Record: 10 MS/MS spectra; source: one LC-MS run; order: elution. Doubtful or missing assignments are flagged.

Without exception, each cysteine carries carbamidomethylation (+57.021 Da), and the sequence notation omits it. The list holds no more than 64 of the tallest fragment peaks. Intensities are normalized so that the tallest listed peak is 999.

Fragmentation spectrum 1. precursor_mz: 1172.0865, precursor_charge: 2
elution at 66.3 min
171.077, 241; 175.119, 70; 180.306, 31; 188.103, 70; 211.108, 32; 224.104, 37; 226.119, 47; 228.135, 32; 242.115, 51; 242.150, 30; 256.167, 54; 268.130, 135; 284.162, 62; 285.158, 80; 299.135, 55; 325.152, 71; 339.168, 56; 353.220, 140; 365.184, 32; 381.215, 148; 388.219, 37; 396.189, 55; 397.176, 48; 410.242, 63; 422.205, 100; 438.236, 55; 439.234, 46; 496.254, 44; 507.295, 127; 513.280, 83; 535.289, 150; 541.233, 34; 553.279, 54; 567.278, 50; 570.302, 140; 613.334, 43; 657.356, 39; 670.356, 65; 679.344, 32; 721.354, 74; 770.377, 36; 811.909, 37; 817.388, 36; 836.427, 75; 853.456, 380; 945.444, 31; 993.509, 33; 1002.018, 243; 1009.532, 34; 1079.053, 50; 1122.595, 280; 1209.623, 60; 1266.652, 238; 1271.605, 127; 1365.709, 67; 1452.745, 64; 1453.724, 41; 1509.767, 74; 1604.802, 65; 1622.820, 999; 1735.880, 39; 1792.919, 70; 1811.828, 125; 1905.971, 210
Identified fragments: 175.119 y1 +R, 513.280 y5, 570.302 y6 +G, 853.456 y9 +P[Oxidation]GI, 1009.532 y11 +GV, 1122.595 y12 +P[Oxidation], 1209.623 y13 +S, 1266.652 y14 +G, 1365.709 y15 +V, 1452.745 y16 +S, 1509.767 y17 +G, 1622.820 y18 +P[Oxidation], 811.909 y18++, 1735.880 y19 +L, 1792.919 y20 +G, 1905.971 y21 +P[Oxidation], 1002.018 y22++ +P, 1079.053 y24++ +PG, 721.354 b8, 496.254 y5-NH3, 553.279 y6-NH3, 836.427 y9-NH3, 1604.802 y18-H2O, 993.509 y22-NH3++, 171.077 internal P[Oxidation]G, 211.108 internal PP[Oxidation], 228.135 internal GIG, 242.115 internal P[Oxidation]GA, 268.130 internal GPP[Oxidation], 284.162 internal P[Oxidation]GL, 325.152 internal GPP[Oxidation]G, 339.168 internal PP[Oxidation]GA, 365.184 internal PGPP[Oxidation], 381.215 internal PP[Oxidation]GL, 422.205 internal PGPP[Oxidation]G, 438.236 internal P[Oxidation]GIGP, 535.289 internal PGPP[Oxidation]GL
Putative peptide: GEPGPP[Oxidation]GLP[Oxidation]GSVGSP[Oxidation]GVP[Oxidation]GIGPP[Oxidation]GAR
ID confidence: likely, 70%
Alternatives: none in contention

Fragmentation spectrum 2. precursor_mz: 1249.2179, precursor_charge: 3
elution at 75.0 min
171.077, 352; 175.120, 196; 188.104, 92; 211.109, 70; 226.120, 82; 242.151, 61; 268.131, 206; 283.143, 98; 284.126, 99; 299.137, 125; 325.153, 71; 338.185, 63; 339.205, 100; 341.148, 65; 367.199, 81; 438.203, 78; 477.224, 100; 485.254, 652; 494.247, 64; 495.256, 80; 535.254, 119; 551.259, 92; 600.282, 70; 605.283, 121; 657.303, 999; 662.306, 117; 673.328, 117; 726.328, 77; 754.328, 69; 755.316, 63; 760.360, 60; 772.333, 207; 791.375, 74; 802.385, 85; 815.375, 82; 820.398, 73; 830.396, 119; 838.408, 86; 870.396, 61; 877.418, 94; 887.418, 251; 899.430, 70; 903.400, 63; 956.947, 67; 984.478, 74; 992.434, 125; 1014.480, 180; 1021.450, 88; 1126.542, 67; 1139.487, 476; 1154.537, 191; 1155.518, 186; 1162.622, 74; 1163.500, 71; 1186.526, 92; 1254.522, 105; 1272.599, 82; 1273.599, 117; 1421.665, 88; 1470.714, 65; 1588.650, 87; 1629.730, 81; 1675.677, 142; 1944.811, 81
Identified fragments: 175.120 y1 +R, 338.185 y2 +Y, 485.254 y3 +F, 600.282 y4 +D, 657.303 y5 +G, 772.333 y6 +D, 1139.487 y9 +FGY, 1254.522 y10 +D, 1588.650 y14, 1675.677 y15 +S, 1944.811 y18 +P[Oxidation]GV, 1021.450 y19++ +P, 283.143 b3 +GPQ, 477.224 b5 +GH, 605.283 b6 +Q, 662.306 b7 +G, 830.396 b9 +PA, 887.418 b10 +G, 984.478 b11 +P, 1154.537 b13 +P[Oxidation]G, 1421.665 b16 +PP[Oxidation]G, 754.328 y6-H2O, 870.396 b10-NH3, 815.375 b18-H2O++, 1126.542 a13, 171.077 internal P[Oxidation]G, 211.109 internal PP[Oxidation], 226.120 internal PQ, 268.131 internal GPP[Oxidation], 284.126 internal P[Oxidation]GP[Oxidation], 325.153 internal GPP[Oxidation]G, 341.148 internal GP[Oxidation]P[Oxidation]G, 367.199 internal PP[Oxidation]GV, 438.203 internal P[Oxidation]GPP[Oxidation]G, 535.254 internal PP[Oxidation]GPP[Oxidation]G
Putative peptide: GPQGHQGPAGPP[Oxidation]GPP[Oxidation]GP[Oxidation]P[Oxidation]GPP[Oxidation]GVSGGGYDFGYDGDFYR
ID confidence: likely, 65%
Alternatives: none in contention

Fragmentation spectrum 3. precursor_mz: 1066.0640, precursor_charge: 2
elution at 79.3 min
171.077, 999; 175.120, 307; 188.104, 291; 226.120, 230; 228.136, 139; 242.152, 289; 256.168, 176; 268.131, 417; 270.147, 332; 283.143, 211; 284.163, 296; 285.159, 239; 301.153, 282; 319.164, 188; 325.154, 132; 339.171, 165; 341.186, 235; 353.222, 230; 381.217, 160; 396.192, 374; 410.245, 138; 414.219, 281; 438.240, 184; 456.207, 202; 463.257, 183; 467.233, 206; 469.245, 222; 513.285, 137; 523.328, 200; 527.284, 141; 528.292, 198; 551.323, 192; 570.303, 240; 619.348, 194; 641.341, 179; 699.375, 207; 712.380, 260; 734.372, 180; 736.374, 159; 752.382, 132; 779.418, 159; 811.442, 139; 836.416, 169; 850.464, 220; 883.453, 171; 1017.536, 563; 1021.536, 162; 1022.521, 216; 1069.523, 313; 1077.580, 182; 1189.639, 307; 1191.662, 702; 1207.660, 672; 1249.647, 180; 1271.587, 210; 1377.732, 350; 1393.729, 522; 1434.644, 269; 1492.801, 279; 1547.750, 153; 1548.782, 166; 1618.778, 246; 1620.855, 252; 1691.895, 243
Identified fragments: none made
Putative peptide: no confident match

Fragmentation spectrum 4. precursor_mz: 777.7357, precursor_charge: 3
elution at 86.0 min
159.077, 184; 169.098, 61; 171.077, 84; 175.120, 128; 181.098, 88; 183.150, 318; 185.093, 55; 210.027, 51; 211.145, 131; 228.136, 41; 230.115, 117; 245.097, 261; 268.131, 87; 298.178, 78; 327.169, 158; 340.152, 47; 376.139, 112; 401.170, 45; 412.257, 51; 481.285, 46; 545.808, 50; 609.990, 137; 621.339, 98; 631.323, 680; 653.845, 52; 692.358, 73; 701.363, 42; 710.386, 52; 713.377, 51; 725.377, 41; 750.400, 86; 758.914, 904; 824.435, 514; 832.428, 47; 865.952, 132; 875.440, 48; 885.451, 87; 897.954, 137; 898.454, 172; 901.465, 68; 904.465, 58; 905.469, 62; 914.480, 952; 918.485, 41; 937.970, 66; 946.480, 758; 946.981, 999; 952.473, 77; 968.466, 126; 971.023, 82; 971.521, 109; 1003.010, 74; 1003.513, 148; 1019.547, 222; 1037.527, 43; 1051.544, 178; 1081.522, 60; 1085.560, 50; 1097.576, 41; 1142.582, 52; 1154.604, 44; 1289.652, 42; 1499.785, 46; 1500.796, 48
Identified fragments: 175.120 y1 +R, 621.339 y5, 481.285 y8++ +AIR, 545.808 y9++ +E, 653.845 y11++ +SE, 710.386 y12++ +L, 758.914 y13++ +P, 824.435 y14++ +M, 897.954 y15++ +M[Oxidation], 946.480 y16++ +P, 1051.544 y18++ +PL, 159.077 b2 +SA, 230.115 b3 +A, 327.169 b4 +P, 904.465 b17++, 1289.652 y11-NH3, 1499.785 y13-NH3, 750.400 y13-NH3++, 865.952 y15-CH4SO++, 914.480 y16-CH4SO++, 937.970 y16-NH3++, 1019.547 y18-CH4SO++, 298.178 internal PLS, 376.139 internal PM[Oxidation]M, 898.454 y15++ isotope, 946.981 y16++ isotope, 1500.796 y13-NH3 isotope
Putative peptide: SAAPLPM[Oxidation]MPLSEEAIRPYVSR
ID confidence: likely, 70%
Alternatives: SAAPLPMM[Oxidation]PLSEEAIRPYVSR (long shot, 25%)
Protein: Collagen alpha-4(IV) chain (COL4A4, P53420) | Protein's organism: Homo sapiens

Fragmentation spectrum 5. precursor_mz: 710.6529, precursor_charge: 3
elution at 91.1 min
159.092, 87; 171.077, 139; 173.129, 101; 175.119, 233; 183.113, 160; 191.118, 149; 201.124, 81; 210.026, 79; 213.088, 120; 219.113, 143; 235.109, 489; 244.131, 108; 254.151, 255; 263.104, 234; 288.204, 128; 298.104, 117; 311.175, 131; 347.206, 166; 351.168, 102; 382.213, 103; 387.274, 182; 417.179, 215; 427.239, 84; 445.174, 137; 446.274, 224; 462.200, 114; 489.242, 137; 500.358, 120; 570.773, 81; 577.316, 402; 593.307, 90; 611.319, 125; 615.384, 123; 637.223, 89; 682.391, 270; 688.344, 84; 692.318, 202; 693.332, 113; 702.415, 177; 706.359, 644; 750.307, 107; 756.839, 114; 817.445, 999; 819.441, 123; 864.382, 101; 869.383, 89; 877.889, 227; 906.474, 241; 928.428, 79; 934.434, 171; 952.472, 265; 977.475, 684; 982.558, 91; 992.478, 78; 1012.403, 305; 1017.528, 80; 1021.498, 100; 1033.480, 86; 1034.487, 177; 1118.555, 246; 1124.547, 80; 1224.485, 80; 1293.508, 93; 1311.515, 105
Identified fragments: 175.119 y1 +R, 347.206 y3 +AT, 446.274 y4 +V, 577.316 y5 +M, 706.359 y6 +E, 819.441 y7 +I, 906.474 y8 +S, 1021.498 y9 +D, 1118.555 y10 +P, 692.318 y13++ +GAD[Cation:Na], 756.839 y14++ +E, 877.889 y16++ +NQ, 934.434 y17++ +L, 263.104 b2 +DF, 1012.403 b9, 1224.485 b11 +PD, 1311.515 b12 +S, 688.344 y6-H2O, 869.383 y16-NH3++, 1293.508 b12-H2O, 235.109 a2
Putative peptide: DFLNQEGADPDSIEMVATR with a sodium ion in place of a proton (+21.982 Da); the site is not settled
ID confidence: very likely, 90%
Alternatives: none in contention
Protein: Laminin subunit beta-2 (LAMB2, P55268) | Protein's organism: Homo sapiens

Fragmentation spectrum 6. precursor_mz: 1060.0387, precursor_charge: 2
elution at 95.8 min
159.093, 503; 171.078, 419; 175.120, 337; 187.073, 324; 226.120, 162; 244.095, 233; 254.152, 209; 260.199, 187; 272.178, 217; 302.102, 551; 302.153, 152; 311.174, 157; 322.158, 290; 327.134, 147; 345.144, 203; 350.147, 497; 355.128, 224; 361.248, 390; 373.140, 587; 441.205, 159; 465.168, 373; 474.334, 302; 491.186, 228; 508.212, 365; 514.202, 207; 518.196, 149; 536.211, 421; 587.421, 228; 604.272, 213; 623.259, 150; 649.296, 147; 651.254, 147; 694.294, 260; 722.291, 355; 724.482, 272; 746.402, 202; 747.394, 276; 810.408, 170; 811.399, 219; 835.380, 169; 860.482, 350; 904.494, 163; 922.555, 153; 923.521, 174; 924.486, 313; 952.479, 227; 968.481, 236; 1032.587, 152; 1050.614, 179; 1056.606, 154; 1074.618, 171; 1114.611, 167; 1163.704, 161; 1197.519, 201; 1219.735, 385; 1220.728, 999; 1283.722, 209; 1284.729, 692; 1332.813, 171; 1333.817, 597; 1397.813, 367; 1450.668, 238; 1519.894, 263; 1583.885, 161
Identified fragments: 260.199 y2 +LK, 361.248 y3 +T, 474.334 y4 +L, 587.421 y5 +L, 724.482 y6 +H, 1114.611 y9 +QN[Deamidated]M[Oxidation], 1284.729 y11 +GL, 1397.813 y12 +L, 1583.885 y13 +W, 187.073 b2 +AD, 244.095 b3 +G, 373.140 b4 +E, 536.211 b5 +Y, 722.291 b6 +W, 835.380 b7 +L, 1050.614 y9-CH4SO, 1519.894 y13-CH4SO, 355.128 b4-H2O, 518.196 b5-H2O, 345.144 a4, 508.212 a5, 694.294 a6, 302.102 internal DGE, 465.168 internal DGEY, 159.093 W immonium
Putative peptide: ADGEYWLGLQN[Deamidated]M[Oxidation]HLLTLK
ID confidence: likely, 65%
Alternatives: ADGEYWLGLQ[Deamidated]NM[Oxidation]HLLTLK (long shot, 30%)
Protein: Microfibril-associated glycoprotein 4 (MFAP4, P55083) | Protein's organism: Homo sapiens

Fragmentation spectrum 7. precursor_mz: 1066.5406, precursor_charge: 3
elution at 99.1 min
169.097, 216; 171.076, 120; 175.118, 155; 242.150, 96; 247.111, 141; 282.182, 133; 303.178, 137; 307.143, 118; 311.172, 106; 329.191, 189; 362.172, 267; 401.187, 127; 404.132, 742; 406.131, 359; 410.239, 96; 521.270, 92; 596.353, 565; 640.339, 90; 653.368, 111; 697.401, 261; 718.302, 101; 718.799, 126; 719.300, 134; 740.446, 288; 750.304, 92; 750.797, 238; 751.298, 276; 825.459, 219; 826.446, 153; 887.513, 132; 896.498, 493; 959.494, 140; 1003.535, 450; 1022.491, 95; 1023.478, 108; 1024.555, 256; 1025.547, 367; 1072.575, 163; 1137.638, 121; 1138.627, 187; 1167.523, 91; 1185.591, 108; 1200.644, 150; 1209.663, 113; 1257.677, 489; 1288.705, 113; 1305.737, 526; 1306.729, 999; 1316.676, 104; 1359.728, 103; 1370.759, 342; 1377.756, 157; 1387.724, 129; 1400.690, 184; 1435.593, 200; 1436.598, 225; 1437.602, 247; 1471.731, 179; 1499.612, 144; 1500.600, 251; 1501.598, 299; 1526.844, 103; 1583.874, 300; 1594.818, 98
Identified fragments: 175.118 y1 +R, 329.191 y3 +GP, 596.353 y6 +PGL, 697.401 y7 +T, 825.459 y8 +Q, 896.498 y9 +A, 1025.547 y10 +Q[Deamidated], 1138.627 y11 +L, 1209.663 y12 +A, 1306.729 y13 +P, 1377.756 y14 +A, 1594.818 y16 +GC, 362.172 b3 +VFD, 959.494 b8, 1288.705 y13-H2O, 1359.728 y14-H2O, 1185.591 b11-NH3, 282.182 internal PAL
Putative peptide: VFDLQQN[Deamidated]LGSVNVSTGCAPALQ[Deamidated]AQTPGLGPR
ID confidence: long shot, 35%
Alternatives: VFDLQQ[Deamidated]NLGSVNVSTGCAPALQ[Deamidated]AQTPGLGPR (long shot, 15%); VFDLQ[Deamidated]QNLGSVNVSTGCAPALQ[Deamidated]AQTPGLGPR (long shot, 15%); VFDLQQNLGSVN[Deamidated]VSTGCAPALQ[Deamidated]AQTPGLGPR (long shot, 5%)

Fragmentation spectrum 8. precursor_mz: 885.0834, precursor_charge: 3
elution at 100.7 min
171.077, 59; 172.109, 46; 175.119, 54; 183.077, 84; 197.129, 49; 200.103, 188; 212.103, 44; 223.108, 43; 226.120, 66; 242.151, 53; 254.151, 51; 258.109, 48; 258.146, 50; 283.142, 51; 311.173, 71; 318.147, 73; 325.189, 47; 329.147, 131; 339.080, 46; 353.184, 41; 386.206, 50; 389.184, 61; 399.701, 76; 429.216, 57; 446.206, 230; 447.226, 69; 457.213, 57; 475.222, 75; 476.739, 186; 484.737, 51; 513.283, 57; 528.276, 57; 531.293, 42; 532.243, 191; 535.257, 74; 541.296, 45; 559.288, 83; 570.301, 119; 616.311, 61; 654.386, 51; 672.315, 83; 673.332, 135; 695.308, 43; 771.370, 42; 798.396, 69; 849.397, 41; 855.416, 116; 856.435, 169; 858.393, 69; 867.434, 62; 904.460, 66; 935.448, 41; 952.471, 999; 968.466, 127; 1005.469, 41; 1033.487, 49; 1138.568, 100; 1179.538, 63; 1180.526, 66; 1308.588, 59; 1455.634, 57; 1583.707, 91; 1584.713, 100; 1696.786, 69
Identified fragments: 535.257 y4, 672.315 y5 +H, 1005.469 y7 +FW, 1179.538 y9 +SS, 1308.588 y10 +E, 1455.634 y11 +F, 1583.707 y13 +GA, 1696.786 y14 +L, 200.103 b2 +AQ, 329.147 b3 +E, 858.393 b8, 258.146 y2-H2O, 386.206 y3-H2O, 968.466 y17-H2O++, 1033.487 y18-NH3++, 183.077 b2-NH3, 1180.526 b21-H2O++, 172.109 a2, 242.151 internal LGA, 1584.713 y13 isotope
Putative peptide: AQELQ[Deamidated]Q[Deamidated]TGVLGAFESSFWHMQEK
ID confidence: likely, 75%
Alternatives: AQELQQ[Deamidated]TGVLGAFESSFWHMQEK at M+1 (long shot, 5%)

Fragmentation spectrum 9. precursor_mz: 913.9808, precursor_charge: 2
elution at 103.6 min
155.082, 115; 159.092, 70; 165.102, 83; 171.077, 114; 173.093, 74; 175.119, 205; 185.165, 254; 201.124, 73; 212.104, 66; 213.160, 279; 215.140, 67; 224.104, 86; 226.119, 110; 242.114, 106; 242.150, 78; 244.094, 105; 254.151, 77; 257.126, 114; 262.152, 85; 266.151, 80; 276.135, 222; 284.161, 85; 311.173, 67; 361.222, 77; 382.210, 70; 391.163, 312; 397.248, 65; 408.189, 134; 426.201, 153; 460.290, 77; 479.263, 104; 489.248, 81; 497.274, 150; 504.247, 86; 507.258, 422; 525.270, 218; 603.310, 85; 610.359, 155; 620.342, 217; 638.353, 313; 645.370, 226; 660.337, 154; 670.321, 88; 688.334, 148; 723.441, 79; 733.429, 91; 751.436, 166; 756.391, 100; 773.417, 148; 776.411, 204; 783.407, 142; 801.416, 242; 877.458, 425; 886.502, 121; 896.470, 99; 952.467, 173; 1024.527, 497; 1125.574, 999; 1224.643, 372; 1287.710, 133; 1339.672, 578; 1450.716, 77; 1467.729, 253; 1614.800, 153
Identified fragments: 175.119 y1 +R, 262.152 y2 +S, 361.222 y3 +V, 460.290 y4 +V, 645.370 y6 +GQ, 776.411 y7 +M, 877.458 y8 +T, 1024.527 y9 +F, 1125.574 y10 +T, 1224.643 y11 +V, 1339.672 y12 +D, 1467.729 y13 +Q, 1614.800 y14 +F, 213.160 b2 +VL, 603.310 b5 +FQD, 1450.716 y13-NH3, 185.165 a2, 201.124 internal VT, 244.094 internal QD, 276.135 internal FQ, 391.163 internal FQD, 504.247 internal LFQD
Putative peptide: VLFQDVTFTMGQVVSR
ID confidence: near certain, 99%
Alternatives: none in contention
Modifications: none

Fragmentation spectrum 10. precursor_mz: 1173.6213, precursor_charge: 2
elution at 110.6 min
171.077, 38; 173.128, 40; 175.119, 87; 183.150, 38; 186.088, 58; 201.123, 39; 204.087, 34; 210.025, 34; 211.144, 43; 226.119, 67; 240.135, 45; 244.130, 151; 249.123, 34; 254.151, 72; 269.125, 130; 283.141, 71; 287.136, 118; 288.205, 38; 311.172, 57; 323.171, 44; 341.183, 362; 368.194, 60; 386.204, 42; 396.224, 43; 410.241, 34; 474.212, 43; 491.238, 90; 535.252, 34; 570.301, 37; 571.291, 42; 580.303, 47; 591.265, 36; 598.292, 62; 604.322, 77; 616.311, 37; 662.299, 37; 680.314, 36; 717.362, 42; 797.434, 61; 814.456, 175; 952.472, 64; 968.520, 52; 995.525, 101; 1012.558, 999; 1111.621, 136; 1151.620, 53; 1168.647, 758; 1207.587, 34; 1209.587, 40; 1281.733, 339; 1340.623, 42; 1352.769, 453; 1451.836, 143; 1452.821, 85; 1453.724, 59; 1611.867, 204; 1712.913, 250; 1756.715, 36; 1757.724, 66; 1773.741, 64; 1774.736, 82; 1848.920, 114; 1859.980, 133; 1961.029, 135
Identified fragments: 175.119 y1 +R, 491.238 y3 +NW[Oxidation], 604.322 y4 +I, 814.456 y6 +PI, 1012.558 y8 +PT, 1111.621 y9 +V, 1168.647 y10 +G, 1281.733 y11 +I, 1352.769 y12 +A, 1451.836 y13 +V, 1611.867 y14 +C, 1712.913 y15 +T, 1859.980 y16 +F, 1961.029 y17 +T, 186.088 b2 +GQ, 287.136 b3 +T, 386.204 b4 +V, 474.212 y3-NH3, 797.434 y6-NH3, 995.525 y8-NH3, 1151.620 y10-NH3, 269.125 b3-H2O, 368.194 b4-H2O, 616.311 b6-H2O, 717.362 b7-H2O, 173.128 internal TV-CO, 183.150 internal PI-CO, 201.123 internal TV, 211.144 internal PI, 249.123 internal TF, 254.151 internal GVP
Putative peptide: GQTVTFTCVAIGVPTPIINW[Oxidation]R
ID confidence: likely, 75%
Alternatives: none in contention

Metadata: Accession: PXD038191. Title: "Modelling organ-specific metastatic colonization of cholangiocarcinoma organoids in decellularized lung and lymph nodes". Sample source (organism): Homo sapiens. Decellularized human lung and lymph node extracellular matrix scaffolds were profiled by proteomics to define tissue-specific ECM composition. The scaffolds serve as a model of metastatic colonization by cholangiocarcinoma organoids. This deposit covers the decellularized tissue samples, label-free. Conditions of this sample: material: decellularized lung tissue. The proteins were cleaved with trypsin. The mass spectrometer used was Orbitrap Fusion Lumos, with HCD as the fragmentation method.